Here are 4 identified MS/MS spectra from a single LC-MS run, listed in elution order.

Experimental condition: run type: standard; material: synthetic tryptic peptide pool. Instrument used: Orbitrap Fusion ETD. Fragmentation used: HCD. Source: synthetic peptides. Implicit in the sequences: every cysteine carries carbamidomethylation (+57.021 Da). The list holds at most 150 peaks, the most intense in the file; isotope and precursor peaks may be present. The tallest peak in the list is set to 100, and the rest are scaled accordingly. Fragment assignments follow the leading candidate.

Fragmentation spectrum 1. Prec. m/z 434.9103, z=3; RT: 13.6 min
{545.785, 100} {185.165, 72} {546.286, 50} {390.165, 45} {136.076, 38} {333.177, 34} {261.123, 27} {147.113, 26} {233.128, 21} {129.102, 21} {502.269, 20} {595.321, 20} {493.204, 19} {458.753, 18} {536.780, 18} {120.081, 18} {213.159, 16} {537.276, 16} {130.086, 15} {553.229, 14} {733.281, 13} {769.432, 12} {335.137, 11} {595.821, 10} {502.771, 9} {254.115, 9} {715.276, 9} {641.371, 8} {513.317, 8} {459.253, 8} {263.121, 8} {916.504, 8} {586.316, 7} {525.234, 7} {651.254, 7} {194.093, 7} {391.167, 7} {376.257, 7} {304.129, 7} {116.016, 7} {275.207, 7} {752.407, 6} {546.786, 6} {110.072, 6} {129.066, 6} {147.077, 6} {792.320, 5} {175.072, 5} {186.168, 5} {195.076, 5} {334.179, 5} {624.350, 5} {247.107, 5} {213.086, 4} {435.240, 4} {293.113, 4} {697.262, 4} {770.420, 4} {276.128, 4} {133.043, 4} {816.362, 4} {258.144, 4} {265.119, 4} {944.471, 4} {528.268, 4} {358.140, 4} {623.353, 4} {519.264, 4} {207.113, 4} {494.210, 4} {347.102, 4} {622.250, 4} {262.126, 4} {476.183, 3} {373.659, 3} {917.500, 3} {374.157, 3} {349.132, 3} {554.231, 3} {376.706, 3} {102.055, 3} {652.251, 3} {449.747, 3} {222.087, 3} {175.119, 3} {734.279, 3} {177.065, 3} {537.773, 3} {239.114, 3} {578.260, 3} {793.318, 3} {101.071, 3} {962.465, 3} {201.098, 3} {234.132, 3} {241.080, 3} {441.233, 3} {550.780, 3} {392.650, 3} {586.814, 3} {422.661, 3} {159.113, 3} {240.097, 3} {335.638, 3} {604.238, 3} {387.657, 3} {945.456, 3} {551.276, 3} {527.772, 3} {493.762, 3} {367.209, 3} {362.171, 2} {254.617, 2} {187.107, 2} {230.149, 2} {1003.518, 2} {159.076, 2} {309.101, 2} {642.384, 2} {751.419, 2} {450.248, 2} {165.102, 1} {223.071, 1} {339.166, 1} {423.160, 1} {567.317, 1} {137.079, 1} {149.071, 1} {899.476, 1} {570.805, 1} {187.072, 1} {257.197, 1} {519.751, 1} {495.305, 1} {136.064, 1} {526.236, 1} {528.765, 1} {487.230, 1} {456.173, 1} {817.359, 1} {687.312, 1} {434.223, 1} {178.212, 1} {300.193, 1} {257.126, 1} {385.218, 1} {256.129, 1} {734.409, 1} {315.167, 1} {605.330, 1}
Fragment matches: 147.113 is y1 +K, 275.207 is y2 +K, 376.257 is y3 +T, 513.317 is y4 +H, 641.371 is y5 +Q, 769.432 is y6 +Q, 385.218 is y6 2+, 916.504 is y7 +F, 458.753 is y7 2+, 502.269 is y8 2+ +S, 545.785 is y9 2+ +S, 595.321 is y10 2+ +V, 213.159 is b2 +LV, 300.193 is b3 +S, 129.102 is y1-H2O, 130.086 is y1-NH3, 257.197 is y2-H2O, 495.305 is y4-H2O, 624.350 is y5-NH3, 751.419 is y6-H2O, 752.407 is y6-NH3, 376.706 is y6-NH3 2+, 899.476 is y7-NH3, 449.747 is y7-H2O 2+, 536.780 is y9-H2O 2+, 586.316 is y10-H2O 2+, 185.165 is a2, 147.077 is internal-SS-CO, 159.113 is internal-VS-CO, 175.072 is internal-SS, 187.107 is internal-VS, 230.149 is internal-TK, 239.114 is internal-HT, 257.126 is internal-QQ, 367.209 is internal-HTK, 101.071 is imm(Q), 110.072 is imm(H), 120.081 is imm(F), 186.168 is a2 M+1, 450.248 is y7-H2O 2+ M+1, 459.253 is y7 2+ M+1, 502.771 is y8 2+ M+1, 537.276 is y9-H2O 2+ M+1, 537.773 is y9-H2O 2+ M+2, 546.286 is y9 2+ M+1, 546.786 is y9 2+ M+2, 586.814 is y10-H2O 2+ M+1, 595.821 is y10 2+ M+1, 642.384 is y5 M+1, 917.500 is y7 M+1
Top candidate: LVSSFQQHTKK (confident)
PTMs: none | Bonds covered: 10 of 10 | Observed mass: 1301.709 Da

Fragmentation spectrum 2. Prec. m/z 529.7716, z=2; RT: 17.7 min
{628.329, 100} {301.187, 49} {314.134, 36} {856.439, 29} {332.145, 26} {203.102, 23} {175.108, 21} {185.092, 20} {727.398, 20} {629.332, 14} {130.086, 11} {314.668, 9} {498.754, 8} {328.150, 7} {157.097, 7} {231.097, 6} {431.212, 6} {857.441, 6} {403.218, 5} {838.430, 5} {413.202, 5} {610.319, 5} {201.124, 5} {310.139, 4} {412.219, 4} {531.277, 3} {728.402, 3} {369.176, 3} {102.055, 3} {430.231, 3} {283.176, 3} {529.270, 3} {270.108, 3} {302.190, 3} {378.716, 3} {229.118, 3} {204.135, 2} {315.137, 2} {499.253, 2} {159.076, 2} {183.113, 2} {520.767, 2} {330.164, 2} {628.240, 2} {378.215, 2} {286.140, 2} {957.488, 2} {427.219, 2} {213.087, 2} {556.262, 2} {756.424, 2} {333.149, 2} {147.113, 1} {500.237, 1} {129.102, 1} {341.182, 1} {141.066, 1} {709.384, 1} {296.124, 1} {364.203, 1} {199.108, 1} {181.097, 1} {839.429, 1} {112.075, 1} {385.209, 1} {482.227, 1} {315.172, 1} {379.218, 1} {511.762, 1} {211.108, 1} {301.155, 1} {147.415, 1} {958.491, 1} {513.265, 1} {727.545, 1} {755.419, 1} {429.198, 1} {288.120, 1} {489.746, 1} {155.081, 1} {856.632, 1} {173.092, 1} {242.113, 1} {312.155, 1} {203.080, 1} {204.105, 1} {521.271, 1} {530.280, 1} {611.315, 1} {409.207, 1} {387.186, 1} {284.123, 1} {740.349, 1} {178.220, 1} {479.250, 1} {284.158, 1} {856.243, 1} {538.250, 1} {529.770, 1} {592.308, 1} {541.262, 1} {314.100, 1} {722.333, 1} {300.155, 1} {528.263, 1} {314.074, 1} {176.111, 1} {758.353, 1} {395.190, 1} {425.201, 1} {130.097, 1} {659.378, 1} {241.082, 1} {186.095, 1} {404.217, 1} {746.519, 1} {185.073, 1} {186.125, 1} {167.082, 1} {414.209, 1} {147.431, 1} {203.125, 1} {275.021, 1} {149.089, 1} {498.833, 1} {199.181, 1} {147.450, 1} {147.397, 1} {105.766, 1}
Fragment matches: 147.113 is y1 +K, 204.135 is y2 +G, 301.187 is y3 +P, 430.231 is y4 +E, 628.329 is y6 +PT, 314.668 is y6 2+, 727.398 is y7 +V, 364.203 is y7 2+, 856.439 is y8 +E, 957.488 is y9 +T, 479.250 is y9 2+, 203.102 is b2 +TT, 332.145 is b3 +E, 431.212 is b4 +V, 758.353 is b7 +PTE, 129.102 is y1-H2O, 130.086 is y1-NH3, 186.125 is y2-H2O, 283.176 is y3-H2O, 284.158 is y3-NH3, 412.219 is y4-H2O, 513.265 is y5-H2O, 610.319 is y6-H2O, 709.384 is y7-H2O, 838.430 is y8-H2O, 185.092 is b2-H2O, 314.134 is b3-H2O, 413.202 is b4-H2O, 740.349 is b7-H2O, 175.108 is a2, 403.218 is a4, 520.767 is precursor-H2O 2+, 529.770 is precursor 2+, 155.081 is internal-PG, 181.097 is internal-PT-H2O, 199.108 is internal-PT, 201.124 is internal-EV-CO, 211.108 is internal-EV-H2O, 213.087 is internal-TE-H2O, 229.118 is internal-EV, 231.097 is internal-TE, 284.123 is internal-EPG, 310.139 is internal-PTE-H2O, 312.155 is internal-TEV-H2O, 328.150 is internal-PTE, 330.164 is internal-TEV, 425.201 is internal-PTEP, 427.219 is internal-TEVP, 482.227 is internal-PTEPG, 102.055 is imm(E), 176.111 is a2 M+1, 186.095 is b2-H2O M+1, 204.105 is b2 M+1, 302.190 is y3 M+1, 315.137 is b3-H2O M+1, 315.172 is y6 2+ M+1, 333.149 is b3 M+1, 404.217 is a4 M+1, 414.209 is b4-H2O M+1, 521.271 is precursor-H2O 2+ M+1, 530.280 is precursor 2+ M+1, 611.315 is y6-H2O M+1, 629.332 is y6 M+1, 728.402 is y7 M+1, 839.429 is y8-H2O M+1, 857.441 is y8 M+1, 958.491 is y9 M+1
Top candidate: TTEVPTEPGK (confident)
PTMs: none | Bonds covered: 8 of 9 | Observed mass: 1057.529 Da

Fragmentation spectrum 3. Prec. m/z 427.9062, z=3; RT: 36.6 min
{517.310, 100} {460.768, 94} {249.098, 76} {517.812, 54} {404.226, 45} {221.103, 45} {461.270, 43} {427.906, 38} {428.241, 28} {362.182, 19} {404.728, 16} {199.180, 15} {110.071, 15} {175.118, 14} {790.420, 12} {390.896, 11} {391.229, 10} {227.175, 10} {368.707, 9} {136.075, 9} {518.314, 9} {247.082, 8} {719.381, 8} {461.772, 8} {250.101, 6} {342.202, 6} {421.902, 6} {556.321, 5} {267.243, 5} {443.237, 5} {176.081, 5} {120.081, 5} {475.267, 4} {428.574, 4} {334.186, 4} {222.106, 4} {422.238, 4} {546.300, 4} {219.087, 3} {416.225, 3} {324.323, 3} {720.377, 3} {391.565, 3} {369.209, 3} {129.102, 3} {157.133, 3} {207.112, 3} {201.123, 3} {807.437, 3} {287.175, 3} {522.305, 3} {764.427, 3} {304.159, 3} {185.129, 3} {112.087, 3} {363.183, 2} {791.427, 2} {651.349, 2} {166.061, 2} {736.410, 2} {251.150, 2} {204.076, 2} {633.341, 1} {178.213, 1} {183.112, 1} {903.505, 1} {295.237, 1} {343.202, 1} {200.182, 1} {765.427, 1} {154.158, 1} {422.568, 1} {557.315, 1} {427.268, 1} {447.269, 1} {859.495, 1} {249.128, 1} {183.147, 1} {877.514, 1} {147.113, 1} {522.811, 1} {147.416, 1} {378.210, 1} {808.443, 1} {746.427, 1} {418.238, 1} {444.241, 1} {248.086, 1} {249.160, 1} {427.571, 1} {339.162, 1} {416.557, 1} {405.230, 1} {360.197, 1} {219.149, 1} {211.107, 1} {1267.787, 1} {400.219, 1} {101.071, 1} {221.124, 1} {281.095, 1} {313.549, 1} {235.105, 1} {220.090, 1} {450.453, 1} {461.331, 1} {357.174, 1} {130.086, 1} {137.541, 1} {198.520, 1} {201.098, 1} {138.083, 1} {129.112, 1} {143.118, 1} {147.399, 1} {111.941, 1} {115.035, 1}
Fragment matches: 175.118 is y1 +R, 304.159 is y2 +E, 287.175 is y4 2+ +LR, 736.410 is y5 +Y, 368.707 is y5 2+, 404.226 is y6 2+ +A, 460.768 is y7 2+ +L, 517.310 is y8 2+ +L, 390.896 is y9 3+ +H, 249.098 is b2 +(pyro)-QH, 362.182 is b3 +L, 475.267 is b4 +L, 546.300 is b5 +A, 443.237 is y3-NH3, 556.321 is y4-NH3, 719.381 is y5-NH3, 360.197 is y5-NH3 2+, 790.420 is y6-NH3, 903.505 is y7-NH3, 221.103 is a2, 334.186 is a3, 447.269 is a4, 518.314 is a5, 421.902 is precursor-H2O 3+, 427.906 is precursor 3+, 157.133 is internal-LA-CO, 185.129 is internal-LA, 199.180 is internal-LL-CO, 207.112 is internal-AY-CO, 227.175 is internal-LL, 235.105 is internal-AY, 251.150 is internal-HL, 461.270 is internal-LLAY, 101.071 is imm(Q), 110.071 is imm(H), 112.087 is imm(R-NH3), 129.112 is imm(R), 136.075 is imm(Y), 200.182 is internal-LL-CO M+1, 222.106 is a2 M+1, 250.101 is b2 M+1, 363.183 is b3 M+1, 369.209 is y5 2+ M+1, 391.229 is y9 3+ M+1, 391.565 is y9 3+ M+2, 404.728 is y6 2+ M+1, 405.230 is y6 2+ M+2, 422.238 is precursor-H2O 3+ M+1, 422.568 is precursor-H2O 3+ M+2, 428.241 is precursor 3+ M+1, 428.574 is precursor 3+ M+2, 444.241 is y3-NH3 M+1, 517.812 is y8 2+ M+1, 557.315 is y4-NH3 M+1, 720.377 is y5-NH3 M+1, 791.427 is y6-NH3 M+1
Top candidate: (pyro)-QHLLAYLRER (confident)
PTMs: cyclisation to pyroglutamate on the N-terminus | Bonds covered: 8 of 9 | Observed mass: 1280.697 Da

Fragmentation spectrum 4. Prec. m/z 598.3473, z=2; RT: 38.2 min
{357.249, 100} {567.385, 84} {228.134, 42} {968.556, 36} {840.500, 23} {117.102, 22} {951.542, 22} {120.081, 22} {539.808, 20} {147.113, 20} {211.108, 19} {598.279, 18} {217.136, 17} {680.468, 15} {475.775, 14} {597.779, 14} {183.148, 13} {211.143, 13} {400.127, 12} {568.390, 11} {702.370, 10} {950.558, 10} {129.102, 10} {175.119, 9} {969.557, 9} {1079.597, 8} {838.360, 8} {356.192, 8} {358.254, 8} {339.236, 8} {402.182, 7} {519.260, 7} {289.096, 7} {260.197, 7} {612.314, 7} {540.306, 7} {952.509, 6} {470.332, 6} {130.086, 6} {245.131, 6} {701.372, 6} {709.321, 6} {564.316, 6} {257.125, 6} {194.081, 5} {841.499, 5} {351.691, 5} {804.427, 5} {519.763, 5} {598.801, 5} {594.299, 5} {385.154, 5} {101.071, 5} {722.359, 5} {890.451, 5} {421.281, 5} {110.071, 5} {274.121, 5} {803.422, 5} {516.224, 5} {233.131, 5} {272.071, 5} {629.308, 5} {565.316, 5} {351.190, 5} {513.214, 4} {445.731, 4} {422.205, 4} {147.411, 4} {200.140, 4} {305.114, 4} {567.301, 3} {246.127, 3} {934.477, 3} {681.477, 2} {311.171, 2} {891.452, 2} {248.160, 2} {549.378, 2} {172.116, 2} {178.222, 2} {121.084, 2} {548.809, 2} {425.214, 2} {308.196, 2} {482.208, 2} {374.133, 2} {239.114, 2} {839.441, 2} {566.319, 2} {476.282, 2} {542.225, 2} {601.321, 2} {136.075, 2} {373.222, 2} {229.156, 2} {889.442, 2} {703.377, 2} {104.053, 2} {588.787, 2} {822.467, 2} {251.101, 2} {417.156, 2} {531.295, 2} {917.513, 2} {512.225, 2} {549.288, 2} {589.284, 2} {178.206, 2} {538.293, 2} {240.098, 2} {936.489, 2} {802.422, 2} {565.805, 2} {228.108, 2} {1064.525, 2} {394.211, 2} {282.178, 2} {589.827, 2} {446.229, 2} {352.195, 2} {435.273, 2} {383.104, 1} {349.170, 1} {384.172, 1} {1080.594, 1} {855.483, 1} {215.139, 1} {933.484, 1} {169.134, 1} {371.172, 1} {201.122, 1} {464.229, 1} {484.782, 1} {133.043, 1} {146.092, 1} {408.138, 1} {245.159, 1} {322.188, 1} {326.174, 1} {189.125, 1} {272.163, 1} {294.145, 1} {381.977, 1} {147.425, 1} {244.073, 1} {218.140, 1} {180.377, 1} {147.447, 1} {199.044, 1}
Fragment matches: 147.113 is y1 +K, 260.197 is y2 +L, 357.249 is y3 +P, 470.332 is y4 +L, 567.385 is y5 +P, 680.468 is y6 +I, 840.500 is y7 +C, 968.556 is y8 +Q, 484.782 is y8 2+, 548.809 is y9 2+ +Q, 228.134 is b2 +VQ, 356.192 is b3 +Q, 516.224 is b4 +C, 629.308 is b5 +I, 839.441 is b7 +PL, 936.489 is b8 +P, 129.102 is y1-H2O, 130.086 is y1-NH3, 339.236 is y3-H2O, 1079.597 is y9-NH3, 211.108 is b2-NH3, 200.140 is a2, 589.827 is precursor-NH3 2+, 183.148 is internal-IP-CO, 211.143 is internal-IP, 246.127 is internal-CI-CO, 257.125 is internal-QQ, 274.121 is internal-CI, 289.096 is internal-QC, 308.196 is internal-PLP, 371.172 is internal-CIP, 402.182 is internal-QCI, 417.156 is internal-QQC, 421.281 is internal-IPLP, 101.071 is imm(Q), 133.043 is imm(C(cam)), 358.254 is y3 M+1, 568.390 is y5 M+1, 681.477 is y6 M+1, 841.499 is y7 M+1, 969.557 is y8 M+1, 1080.594 is y9-NH3 M+1
Top candidate: VQQCIPLPLK (confident)
PTMs: only the fixed ones | Bonds covered: 9 of 9 | Observed mass: 1194.680 Da